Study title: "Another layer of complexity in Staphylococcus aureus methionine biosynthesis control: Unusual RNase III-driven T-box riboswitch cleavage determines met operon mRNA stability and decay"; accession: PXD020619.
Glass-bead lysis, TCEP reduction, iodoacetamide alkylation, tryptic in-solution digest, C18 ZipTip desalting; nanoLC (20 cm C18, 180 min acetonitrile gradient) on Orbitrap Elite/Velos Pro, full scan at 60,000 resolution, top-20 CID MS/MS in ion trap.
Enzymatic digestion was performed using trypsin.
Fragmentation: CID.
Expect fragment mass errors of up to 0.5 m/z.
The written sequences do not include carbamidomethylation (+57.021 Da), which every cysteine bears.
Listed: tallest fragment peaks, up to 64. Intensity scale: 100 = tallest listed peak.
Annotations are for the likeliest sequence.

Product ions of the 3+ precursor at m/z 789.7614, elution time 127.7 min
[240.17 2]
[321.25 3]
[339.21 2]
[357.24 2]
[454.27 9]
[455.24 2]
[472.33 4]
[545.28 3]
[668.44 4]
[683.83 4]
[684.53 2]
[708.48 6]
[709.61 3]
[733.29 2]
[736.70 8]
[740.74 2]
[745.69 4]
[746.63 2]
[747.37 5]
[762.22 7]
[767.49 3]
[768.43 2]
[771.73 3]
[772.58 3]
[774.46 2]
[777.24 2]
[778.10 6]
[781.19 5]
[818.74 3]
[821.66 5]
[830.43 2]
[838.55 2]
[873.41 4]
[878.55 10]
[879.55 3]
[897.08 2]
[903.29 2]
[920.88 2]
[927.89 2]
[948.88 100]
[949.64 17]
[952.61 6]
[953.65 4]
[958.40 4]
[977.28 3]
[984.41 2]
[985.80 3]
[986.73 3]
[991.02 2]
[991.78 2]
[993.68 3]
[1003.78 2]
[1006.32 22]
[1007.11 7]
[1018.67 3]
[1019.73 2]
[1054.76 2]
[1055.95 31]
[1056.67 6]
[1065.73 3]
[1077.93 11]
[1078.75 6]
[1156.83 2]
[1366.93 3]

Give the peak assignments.
b3 = 357.24, b4-H2O = 454.27, b4 = 472.33, y5 = 545.28, y6 = 708.48, y6 isotope = 709.61, b12-H2O++ = 736.70, b12++ = 745.69, y13++ = 762.22, y14++ = 818.74, y8 = 878.55, y8 isotope = 879.55, y16++ = 948.88, y9 = 993.68, y17++ = 1006.32, y18++ = 1055.95, y12 = 1366.93

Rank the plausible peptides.
1. EKVDPYLRPLYDGLYTVLGR - confident

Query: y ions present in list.
y5, y6, y8, y9, y12, y13, y14, y16, y17 and y18.

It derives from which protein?
PhoH-like protein (phoH, A0A0H3KCZ9), residues 181 to 200.

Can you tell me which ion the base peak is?
The ion y16++ accounts for m/z 948.88: the last 16 residues (PYLRPLYDGLYTVLGR), charge 2+.

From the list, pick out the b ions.
b3, b4 and b12.